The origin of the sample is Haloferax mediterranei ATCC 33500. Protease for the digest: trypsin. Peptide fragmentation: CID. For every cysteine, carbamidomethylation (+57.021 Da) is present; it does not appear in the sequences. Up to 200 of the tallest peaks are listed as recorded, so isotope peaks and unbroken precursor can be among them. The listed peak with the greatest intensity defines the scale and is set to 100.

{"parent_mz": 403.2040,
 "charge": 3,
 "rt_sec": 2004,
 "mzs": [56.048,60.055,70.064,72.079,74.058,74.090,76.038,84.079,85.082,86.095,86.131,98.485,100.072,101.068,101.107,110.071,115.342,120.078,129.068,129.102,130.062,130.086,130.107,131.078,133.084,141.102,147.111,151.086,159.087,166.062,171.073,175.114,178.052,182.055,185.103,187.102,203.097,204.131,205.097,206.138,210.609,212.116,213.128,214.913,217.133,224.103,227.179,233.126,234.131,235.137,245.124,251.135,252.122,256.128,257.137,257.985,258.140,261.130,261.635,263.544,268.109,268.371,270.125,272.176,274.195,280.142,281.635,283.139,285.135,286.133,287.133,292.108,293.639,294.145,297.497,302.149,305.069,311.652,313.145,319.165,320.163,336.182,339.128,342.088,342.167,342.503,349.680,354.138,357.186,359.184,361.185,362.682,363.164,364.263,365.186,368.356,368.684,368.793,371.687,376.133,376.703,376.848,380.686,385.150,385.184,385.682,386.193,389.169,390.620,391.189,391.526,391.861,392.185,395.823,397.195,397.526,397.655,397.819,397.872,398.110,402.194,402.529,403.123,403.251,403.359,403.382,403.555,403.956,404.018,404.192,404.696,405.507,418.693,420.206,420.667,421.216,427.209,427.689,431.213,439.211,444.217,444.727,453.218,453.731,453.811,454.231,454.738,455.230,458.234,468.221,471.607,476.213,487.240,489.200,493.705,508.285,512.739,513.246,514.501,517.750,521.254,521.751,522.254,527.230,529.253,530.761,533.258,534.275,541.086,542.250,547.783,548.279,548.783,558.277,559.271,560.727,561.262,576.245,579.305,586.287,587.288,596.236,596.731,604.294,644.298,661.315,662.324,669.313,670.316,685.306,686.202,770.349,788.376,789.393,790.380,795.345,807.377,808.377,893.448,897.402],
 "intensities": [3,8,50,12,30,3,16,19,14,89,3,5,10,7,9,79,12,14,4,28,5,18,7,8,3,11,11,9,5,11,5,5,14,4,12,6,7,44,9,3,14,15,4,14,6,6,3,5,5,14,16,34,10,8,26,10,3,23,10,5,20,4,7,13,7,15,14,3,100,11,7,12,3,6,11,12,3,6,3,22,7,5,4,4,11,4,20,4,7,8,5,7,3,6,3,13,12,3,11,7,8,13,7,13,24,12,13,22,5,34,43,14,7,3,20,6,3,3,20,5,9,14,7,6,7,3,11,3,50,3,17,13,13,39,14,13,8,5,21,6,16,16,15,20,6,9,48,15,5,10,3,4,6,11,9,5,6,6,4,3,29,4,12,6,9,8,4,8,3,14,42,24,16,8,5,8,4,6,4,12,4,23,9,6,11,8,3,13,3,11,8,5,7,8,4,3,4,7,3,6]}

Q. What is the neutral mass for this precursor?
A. The value is 1206.590 Da, the product of (m/z − 1.00728) and 3.

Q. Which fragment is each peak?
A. 70.064 -> immonium P; 84.079 -> immonium K-NH3; 101.107 -> immonium K; 110.071 -> immonium H; 120.078 -> immonium F; 129.102 -> y1-H2O; 130.086 -> y1-NH3; 130.107 -> y1-H2O iso1; 147.111 -> y1; 204.131 -> y2; 210.609 -> y4 2+; 252.122 -> y5-H2O 2+; 256.128 -> b4-H2O 2+; 257.137 -> a2; 258.140 -> a2 iso1; 261.130 -> y5 2+; 261.635 -> y5 2+ iso1; 285.135 -> b2; 293.639 -> b5 2+; 302.149 -> int(PFG); 311.652 -> y6 2+; 319.165 -> y3; 397.195 -> precursor-H2O 3+; 397.526 -> precursor-H2O 3+ iso1; 402.194 -> y4-H2O; 420.206 -> y4; 453.218 -> y9-H2O 2+; 521.254 -> y5; 522.254 -> y5 iso1; 529.253 -> b4; 530.761 -> y10 2+; 558.277 -> a5; 586.287 -> b5; 587.288 -> b5 iso1; 604.294 -> y6-H2O; 661.315 -> y7-H2O; 662.324 -> y7-H2O iso1; 669.313 -> b6-H2O; 670.316 -> b6-H2O iso1; 770.349 -> b7-H2O; 788.376 -> b7; 808.377 -> y8-H2O

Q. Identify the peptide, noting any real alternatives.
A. FHPFGTTTDGK - 90%

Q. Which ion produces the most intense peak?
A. That peak, m/z 285.135, is b2: the first 2 residues (FH), charge 1+.

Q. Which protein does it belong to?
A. ABC transporter permease (oppC, I3R0P4), residues 234 to 244.